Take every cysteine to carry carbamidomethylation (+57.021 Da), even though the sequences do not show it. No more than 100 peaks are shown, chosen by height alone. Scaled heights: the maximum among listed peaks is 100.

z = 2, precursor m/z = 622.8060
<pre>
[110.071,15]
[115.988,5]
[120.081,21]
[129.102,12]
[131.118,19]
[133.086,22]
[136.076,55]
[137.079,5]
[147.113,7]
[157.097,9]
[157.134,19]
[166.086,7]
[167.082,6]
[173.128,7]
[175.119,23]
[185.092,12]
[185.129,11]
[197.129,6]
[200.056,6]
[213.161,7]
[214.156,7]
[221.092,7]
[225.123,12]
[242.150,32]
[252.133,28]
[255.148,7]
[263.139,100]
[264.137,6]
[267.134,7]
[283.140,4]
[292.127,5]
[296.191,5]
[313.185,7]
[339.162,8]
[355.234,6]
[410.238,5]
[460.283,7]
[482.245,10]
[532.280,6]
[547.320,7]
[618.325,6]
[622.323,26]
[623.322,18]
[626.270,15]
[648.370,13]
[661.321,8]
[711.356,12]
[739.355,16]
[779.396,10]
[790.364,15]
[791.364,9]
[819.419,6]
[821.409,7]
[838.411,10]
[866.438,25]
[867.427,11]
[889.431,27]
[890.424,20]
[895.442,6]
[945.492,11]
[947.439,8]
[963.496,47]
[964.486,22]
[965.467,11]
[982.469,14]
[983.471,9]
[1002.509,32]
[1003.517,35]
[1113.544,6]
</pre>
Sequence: YGGPNHIVGSPF
Certainty: 0.99
Modifications: none | Chemical formula: C58H81N15O16 | Calculated mass: 1243.5986 Da | Error: -0.9 ppm | Share of listed intensity explained: 30% | Bond coverage: 7 of 11 | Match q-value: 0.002 | From protein: Filamin-B (FLNB, O75369) | Location: 2456-2467 | Species: Homo sapiens | Neutral mass: 1243.597 Da | Termini: one end was not made by the enzyme | Order taken from the database: Y1-G2, G3-H6
Peak annotations: 166.086 -> y1, 263.139 -> y2, 221.092 -> b2, 626.270 -> b6, 739.355 -> b7, 838.411 -> b8, 895.442 -> b9, 982.469 -> b10, 532.280 -> y11-H2O++, 821.409 -> b8-NH3, 711.356 -> a7, 110.071 -> imm. H, 120.081 -> imm. F, 136.076 -> imm. Y, 137.079 -> imm. Y M+1, 983.471 -> b10 M+1

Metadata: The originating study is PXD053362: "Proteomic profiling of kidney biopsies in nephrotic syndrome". Sample organism: Homo sapiens. Sample details: material: laser-microdissected kidney biopsy tissue (FFPE); clinical group: idiopathic nephrotic syndrome. For digestion, trypsin was used. Note that the data were acquired on Orbitrap Exploris 480 with HCD fragmentation.